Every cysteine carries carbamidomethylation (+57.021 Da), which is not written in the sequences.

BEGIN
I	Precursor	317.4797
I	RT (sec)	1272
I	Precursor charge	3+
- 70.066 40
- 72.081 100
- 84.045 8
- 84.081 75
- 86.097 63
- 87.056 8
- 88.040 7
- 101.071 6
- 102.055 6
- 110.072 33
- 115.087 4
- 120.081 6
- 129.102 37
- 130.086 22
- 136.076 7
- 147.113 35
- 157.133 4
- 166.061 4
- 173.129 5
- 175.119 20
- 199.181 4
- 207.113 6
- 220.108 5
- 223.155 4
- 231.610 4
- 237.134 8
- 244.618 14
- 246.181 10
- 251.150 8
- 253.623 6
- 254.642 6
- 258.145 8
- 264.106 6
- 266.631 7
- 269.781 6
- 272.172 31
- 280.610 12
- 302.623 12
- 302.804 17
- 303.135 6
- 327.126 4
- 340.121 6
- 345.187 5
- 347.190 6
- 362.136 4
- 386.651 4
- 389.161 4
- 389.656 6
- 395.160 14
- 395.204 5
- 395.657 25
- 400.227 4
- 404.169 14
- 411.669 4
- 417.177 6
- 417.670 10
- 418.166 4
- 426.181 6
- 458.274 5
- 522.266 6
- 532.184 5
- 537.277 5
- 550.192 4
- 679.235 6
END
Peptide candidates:
  VHLTDAEK with a calcium ion in place of two protons (+37.947 Da); the site is not settled (0.90)
Measured neutral mass: 949.417 Da
Peak identities:
147.113 y1
347.190 y3
426.181 y7^2
237.134 b2
302.623 b5^2
129.102 y1-H2O
130.086 y1-NH3
258.145 y2-H2O
417.177 y7-H2O^2
417.670 y7-NH3^2
72.081 imm V
84.045 imm E-H2O
84.081 imm K-NH3
86.097 imm L/I
102.055 imm E
110.072 imm H

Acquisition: Taxonomy: Mus musculus. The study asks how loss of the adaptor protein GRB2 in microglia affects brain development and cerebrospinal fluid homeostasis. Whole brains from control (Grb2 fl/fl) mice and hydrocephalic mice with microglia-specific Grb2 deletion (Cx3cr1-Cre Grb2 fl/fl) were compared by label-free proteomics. Conditions of this sample: material: whole brain; genotype: microglia-specific Grb2 knockout (Cx3cr1-Cre Grb2 fl/fl); health: hydrocephalus. For digestion, trypsin was used. Acquisition: HCD on Q Exactive Plus.